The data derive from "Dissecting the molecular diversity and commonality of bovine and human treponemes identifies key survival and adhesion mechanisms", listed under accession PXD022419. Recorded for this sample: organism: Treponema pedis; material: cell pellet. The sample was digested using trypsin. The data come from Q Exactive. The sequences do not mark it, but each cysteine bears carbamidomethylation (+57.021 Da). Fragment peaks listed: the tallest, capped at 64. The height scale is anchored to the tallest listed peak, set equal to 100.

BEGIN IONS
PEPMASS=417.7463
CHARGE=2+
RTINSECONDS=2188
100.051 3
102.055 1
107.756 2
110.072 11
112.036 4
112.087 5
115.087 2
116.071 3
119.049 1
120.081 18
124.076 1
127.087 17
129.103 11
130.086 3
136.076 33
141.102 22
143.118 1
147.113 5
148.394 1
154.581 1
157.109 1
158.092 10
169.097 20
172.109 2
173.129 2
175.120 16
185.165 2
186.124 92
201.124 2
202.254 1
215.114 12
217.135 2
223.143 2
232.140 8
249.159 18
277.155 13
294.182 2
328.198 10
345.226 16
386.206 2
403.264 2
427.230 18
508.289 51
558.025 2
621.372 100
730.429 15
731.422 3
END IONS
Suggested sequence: NVLYLGR, probability 98%
Chemical formula: C38H63N11O10
Matched intensity: 68%
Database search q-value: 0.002
Stretches of unproven order: N1-V2
Matched peaks:
| m/z | ion |
|---|---|
| 112.087 | Imm-R-NH3 |
| 136.076 | Imm-Y |
| 157.109 | y1-H2O |
| 158.092 | y1-NH3 |
| 175.120 | y1 |
| 186.124 | a2 |
| 215.114 | y2-NH3 |
| 232.140 | y2 |
| 249.159 | internal LY-CO |
| 277.155 | internal LY |
| 328.198 | y3-NH3 |
| 345.226 | y3 |
| 508.289 | y4 |
| 621.372 | y5 |